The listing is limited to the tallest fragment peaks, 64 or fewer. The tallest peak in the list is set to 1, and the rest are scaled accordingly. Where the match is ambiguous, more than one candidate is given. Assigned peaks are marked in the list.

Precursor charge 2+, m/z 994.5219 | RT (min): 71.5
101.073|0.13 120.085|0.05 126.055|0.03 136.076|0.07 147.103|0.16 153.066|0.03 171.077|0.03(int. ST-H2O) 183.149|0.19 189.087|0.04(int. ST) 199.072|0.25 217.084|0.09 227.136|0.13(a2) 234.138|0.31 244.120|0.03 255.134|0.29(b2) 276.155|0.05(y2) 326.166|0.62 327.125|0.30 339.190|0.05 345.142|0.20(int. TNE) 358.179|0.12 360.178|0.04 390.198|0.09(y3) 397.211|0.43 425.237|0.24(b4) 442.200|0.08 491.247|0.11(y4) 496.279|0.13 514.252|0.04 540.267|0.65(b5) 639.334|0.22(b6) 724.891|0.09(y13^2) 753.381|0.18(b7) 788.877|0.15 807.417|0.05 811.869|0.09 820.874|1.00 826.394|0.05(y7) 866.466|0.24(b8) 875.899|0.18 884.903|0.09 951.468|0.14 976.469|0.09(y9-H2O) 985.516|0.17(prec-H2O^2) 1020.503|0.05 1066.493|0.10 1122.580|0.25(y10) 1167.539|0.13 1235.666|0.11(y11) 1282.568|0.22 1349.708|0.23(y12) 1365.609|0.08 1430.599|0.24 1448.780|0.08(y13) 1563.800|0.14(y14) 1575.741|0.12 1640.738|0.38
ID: [+26.0157]-VEAVDVNLKPASTFTNEK
P(correct): 0.90
Calculated monoisotopic mass: 1987.0262 Da; Mass error: +1.5 ppm; Bonds covered: 10 of 17; Stretches of unproven order: V1-E2, A3-V4, K9-A11, S12-F14, E17-K18

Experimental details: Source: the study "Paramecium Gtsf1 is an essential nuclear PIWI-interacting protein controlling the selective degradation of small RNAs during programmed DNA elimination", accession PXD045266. Species of origin: Paramecium triaurelia. The sample: strain: 51; material: whole cells; time: about 1.5 h before onset of autogamy; extract: anti-FLAG immunoprecipitation. The proteins were cleaved with trypsin. Instrument for these spectra: LTQ Orbitrap Elite.